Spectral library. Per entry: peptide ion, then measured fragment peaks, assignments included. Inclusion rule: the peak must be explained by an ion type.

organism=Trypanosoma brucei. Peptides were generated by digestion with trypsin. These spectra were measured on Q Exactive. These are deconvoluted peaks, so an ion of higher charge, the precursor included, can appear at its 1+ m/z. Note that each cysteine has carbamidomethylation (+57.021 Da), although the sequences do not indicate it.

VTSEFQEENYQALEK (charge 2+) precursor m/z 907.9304
120.081=858 "immonium F"; 129.103=198 "y1-H2O"; 130.086=161 "y1-NH3"; 136.076=234 "immonium Y"; 147.113=194 "y1"; 173.129=630 "a2"
183.113=196 "b2-H2O"; 201.124=212 "b2"; 258.145=216 "y2-H2O"; 270.145=492 "b3-H2O"; 389.240=614 "y3"; 460.273=275 "y4"
570.335=674 "y5-H2O"; 588.333=136 "y5"; 865.444=667 "y7"; 994.487=639 "y8"; 1123.521=999 "y9"; 1234.553=157 "y10-NH3"
1251.574=212 "y10"
ID confidence: good

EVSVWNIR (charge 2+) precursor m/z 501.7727
102.055=73 "a1"; 158.093=22 "y1-NH3"; 159.092=185 "immonium W"; 159.113=218 "VS-CO internal"; 175.119=226 "y1"; 187.108=93 "VS internal"
200.140=68 "NI-CO internal"; 201.124=541 "a2"; 211.108=80 "b2-H2O"; 228.135=47 "NI internal"; 229.118=89 "b2"; 271.177=32 "y2-NH3"
288.203=59 "y2"; 298.140=121 "b3-H2O"; 301.129=41 "WN internal"; 316.149=23 "b3"; 385.216=43 "y3-NH3"; 402.247=241 "y3"
487.231=16 "SVWN internal"; 571.298=105 "y4-NH3"; 583.293=34 "b5-H2O"; 588.326=999 "y4"; 687.394=165 "y5"; 774.427=907 "y6"
ID confidence: firm

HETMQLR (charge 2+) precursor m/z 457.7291
101.072=38 "immonium Q"; 102.055=67 "immonium E"; 104.053=17 "immonium M"; 110.072=999 "immonium H"; 112.088=24 "immonium R-NH3"; 158.092=62 "y1-NH3"
175.119=296 "y1"; 239.114=162 "a2"; 249.098=88 "b2-H2O"; 267.109=255 "b2"; 271.174=52 "y2-NH3"; 288.202=34 "y2"
361.154=18 "TMQ internal"; 547.303=69 "y4"; 627.255=18 "b5"; 630.339=47 "y5-H2O"; 648.350=562 "y5"; 759.381=81 "y6-H2O"
777.393=677 "y6"
ID confidence: firm

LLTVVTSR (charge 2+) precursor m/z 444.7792
158.093=45 "y1-NH3"; 175.119=156 "y1"; 199.181=495 "a2"; 227.175=175 "b2"; 245.124=29 "y2-NH3"; 300.192=30 "TVV internal"
310.212=63 "b3-H2O"; 328.223=37 "b3"; 346.172=46 "y3-NH3"; 363.198=128 "y3"; 462.267=424 "y4"; 561.336=249 "y5"
644.368=47 "y6-H2O"; 662.383=999 "y6"; 757.458=113 "y7-H2O"; 775.468=116 "y7"
ID confidence: firm